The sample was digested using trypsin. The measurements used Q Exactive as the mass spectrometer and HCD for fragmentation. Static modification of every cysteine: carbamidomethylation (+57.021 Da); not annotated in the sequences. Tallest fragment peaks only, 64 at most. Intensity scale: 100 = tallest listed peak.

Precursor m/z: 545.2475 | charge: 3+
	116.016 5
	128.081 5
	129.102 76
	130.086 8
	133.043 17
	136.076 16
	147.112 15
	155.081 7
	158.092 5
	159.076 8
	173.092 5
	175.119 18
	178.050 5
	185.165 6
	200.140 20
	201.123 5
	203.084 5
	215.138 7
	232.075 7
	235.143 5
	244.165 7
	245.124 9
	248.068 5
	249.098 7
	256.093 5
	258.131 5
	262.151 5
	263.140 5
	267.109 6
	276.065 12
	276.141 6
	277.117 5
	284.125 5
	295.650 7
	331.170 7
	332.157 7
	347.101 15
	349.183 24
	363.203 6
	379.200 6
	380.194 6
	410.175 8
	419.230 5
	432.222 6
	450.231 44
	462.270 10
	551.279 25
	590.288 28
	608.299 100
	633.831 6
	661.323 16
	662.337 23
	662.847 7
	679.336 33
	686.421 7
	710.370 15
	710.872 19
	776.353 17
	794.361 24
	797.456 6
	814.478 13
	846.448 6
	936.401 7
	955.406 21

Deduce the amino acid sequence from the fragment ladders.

The 3+ precursor ion, m/z 545.2475, has neutral mass 1632.721 Da.

y-ion ladder, read starting at the C-terminus, from H2O plus a proton (19.018):
y1 175.119: +156.101 = R
y2 262.151: +87.032 = S
y3 349.183: +87.032 = S
y4 450.231: +101.048 = T
y5 551.279: +101.048 = T
y6 608.299: +57.020 = G
y7 679.336: +71.037 = A
y8 794.361: +115.025 = D
How far from the last y ion to MH+? 839.37 = a gap, not read here

b series, reading in from the N-terminus, initial value a proton (1.007):
b2 200.140: +199.133 = possibly A + K (order not shown)
b3 363.203: +163.063 = Y
b4 462.270: +99.067 = V
b 955.406: +493.136 = a gap, not read here

Given the precursor mass, the b ion at 462.270 and the y ion at 794.361 break bonds that are 378.10 apart: a gap, not read here

The steps fix <199.133>YV<378.10>DAGTTSSR, where a mass stands for residues that they leave open.

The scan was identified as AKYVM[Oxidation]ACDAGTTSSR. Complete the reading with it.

199.133 Da is AK, whose residues add up to 199.132.
378.10 Da is M[Oxidation]AC[Carbamidomethyl], whose residues add up to 378.103.
Total: 1632.724 Da calculated, 1632.721 Da from the precursor.

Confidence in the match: firm, 99%
Peak labels: 175.119: y1, 262.151: y2, 349.183: y3, 450.231: y4, 551.279: y5, 276.141: y5 2+, 608.299: y6, 679.336: y7, 794.361: y8, 200.140: b2, 363.203: b3, 462.270: b4, 955.406: b8, 158.092: y1-NH3, 245.124: y2-NH3, 331.170: y3-H2O, 332.157: y3-NH3, 432.222: y4-H2O, 590.288: y6-H2O, 295.650: y6-H2O 2+, 661.323: y7-H2O, 776.353: y8-H2O, 662.337: b6-H2O, 159.076: GT internal, 232.075: AC internal, 235.143: YV-CO internal, 248.068: CD-CO internal, 263.140: YV internal, 276.065: CD internal, 347.101: ACD internal, 410.175: YVM[Oxidation] internal, 133.043: immonium C(cam), 136.076: immonium Y